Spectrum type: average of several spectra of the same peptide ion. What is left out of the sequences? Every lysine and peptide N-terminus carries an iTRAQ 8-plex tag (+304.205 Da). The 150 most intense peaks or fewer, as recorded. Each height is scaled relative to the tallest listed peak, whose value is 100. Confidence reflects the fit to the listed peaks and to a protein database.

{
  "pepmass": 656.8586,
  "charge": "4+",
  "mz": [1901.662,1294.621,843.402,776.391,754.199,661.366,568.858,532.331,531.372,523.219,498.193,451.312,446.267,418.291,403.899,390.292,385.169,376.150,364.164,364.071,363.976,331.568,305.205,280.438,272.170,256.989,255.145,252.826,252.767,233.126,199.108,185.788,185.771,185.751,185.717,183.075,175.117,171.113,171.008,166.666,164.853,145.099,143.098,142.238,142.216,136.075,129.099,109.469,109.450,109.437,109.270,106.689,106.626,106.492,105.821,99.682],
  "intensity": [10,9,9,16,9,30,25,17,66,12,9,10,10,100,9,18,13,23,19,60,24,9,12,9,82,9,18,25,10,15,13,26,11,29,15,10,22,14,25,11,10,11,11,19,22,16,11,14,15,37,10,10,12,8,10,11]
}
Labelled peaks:
175.117: y(1) +R
272.170: y(2) +P
661.366: y(5) +FLE
776.391: y(6) +D
418.291: b(1) +L
531.372: b(2) +I
255.145: y(2)-NH3
390.292: a(1)
376.150: internal PYD
385.169: internal PTGE
523.219: internal PYDF
136.075: Imm-Y
305.205: tag ion
Proposed peptide: LIPTGEITSITGTPYDFLEPR 0.90
PTMs: only the fixed ones
Theoretical neutral mass: 2623.4052 Da
Order taken from the database: P3-Y15, F17-E19

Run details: Organism of origin: Arabidopsis thaliana. The fragmentation method was HCD.